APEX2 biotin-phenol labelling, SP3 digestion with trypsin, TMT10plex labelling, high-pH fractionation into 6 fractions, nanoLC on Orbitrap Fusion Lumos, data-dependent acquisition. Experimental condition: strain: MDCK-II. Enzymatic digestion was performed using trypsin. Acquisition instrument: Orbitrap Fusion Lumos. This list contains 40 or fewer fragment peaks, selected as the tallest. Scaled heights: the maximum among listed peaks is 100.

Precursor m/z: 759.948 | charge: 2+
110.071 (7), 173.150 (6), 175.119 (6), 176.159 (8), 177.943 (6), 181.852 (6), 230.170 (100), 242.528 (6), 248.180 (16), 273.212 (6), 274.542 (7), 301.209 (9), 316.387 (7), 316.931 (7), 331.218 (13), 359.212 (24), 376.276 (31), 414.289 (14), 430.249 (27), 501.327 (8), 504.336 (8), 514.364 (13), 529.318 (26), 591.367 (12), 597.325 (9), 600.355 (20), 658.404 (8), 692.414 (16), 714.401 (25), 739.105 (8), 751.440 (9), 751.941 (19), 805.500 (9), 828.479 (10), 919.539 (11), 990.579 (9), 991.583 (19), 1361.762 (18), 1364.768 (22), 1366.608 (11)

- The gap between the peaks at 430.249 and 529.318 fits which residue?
  The spacing comes out at 99.069. That corresponds to valine (V), residue mass 99.068.

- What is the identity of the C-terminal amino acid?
  The residue is lysine (K).

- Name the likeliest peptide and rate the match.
  [TMT6plex]-EAVANITSQK[TMT6plex]
Conf.: 0.99

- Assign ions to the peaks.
    376.276 y(1)
  504.336 y(2)
  591.367 y(3)
  692.414 y(4)
  805.500 y(5)
  919.539 y(6)
  990.579 y(7)
  359.212 b(1)
  430.249 b(2)
  529.318 b(3)
  600.355 b(4)
  714.401 b(5)
  331.218 a(1)
  501.327 a(3)
  751.440 precursor-NH3++
  230.170 intact tag